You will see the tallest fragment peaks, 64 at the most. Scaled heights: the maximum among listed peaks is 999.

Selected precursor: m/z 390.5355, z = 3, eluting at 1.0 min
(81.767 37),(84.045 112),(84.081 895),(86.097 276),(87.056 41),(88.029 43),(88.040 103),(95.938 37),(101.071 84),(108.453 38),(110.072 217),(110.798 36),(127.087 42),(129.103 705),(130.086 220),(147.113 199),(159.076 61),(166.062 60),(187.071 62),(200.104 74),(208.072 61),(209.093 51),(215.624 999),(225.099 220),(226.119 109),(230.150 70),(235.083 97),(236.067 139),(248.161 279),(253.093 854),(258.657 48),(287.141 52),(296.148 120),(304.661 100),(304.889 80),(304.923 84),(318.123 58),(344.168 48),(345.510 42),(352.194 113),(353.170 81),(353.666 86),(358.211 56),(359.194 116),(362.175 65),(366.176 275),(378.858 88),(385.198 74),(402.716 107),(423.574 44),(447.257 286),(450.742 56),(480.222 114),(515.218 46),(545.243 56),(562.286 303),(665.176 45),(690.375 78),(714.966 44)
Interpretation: DHINKDAQTK, high
Mods: none; Explained intensity: 73%; Residues the ladder does not order: A7-Q8
Assigned peaks:
147.113,y1
248.161,y2
447.257,y4
562.286,y5
690.375,y6
402.716,y7^2
352.194,y9^3
253.093,b2
366.176,b3
480.222,b4
304.661,b5^2
362.175,b6^2
129.103,y1-H2O
130.086,y1-NH3
230.150,y2-H2O
358.211,y3-H2O
359.194,y3-NH3
450.742,y8-NH3^2
235.083,b2-H2O
296.148,b5-NH3^2
353.170,b6-H2O^2
353.666,b6-NH3^2
88.040,a1
225.099,a2
159.076,internal DA-CO
187.071,internal DA
200.104,internal AQ
84.045,immonium Q-NH3
84.081,immonium K-NH3
86.097,immonium L/I
87.056,immonium N
101.071,immonium Q
110.072,immonium H

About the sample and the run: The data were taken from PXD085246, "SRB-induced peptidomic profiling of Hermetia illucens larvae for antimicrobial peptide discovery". Source species: Hermetia illucens. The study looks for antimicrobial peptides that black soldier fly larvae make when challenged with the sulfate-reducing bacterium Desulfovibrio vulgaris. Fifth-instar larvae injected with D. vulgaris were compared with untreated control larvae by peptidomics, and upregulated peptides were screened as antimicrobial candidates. Conditions of this sample: material: whole larvae; time: fifth-instar larvae, 24 h after challenge; treatment: untreated control; extract: 8 M urea lysate, ultrafiltration filtrate (peptides). No protease was used to prepare these peptides. Fragmentation: HCD; instrument: Q Exactive HF-X.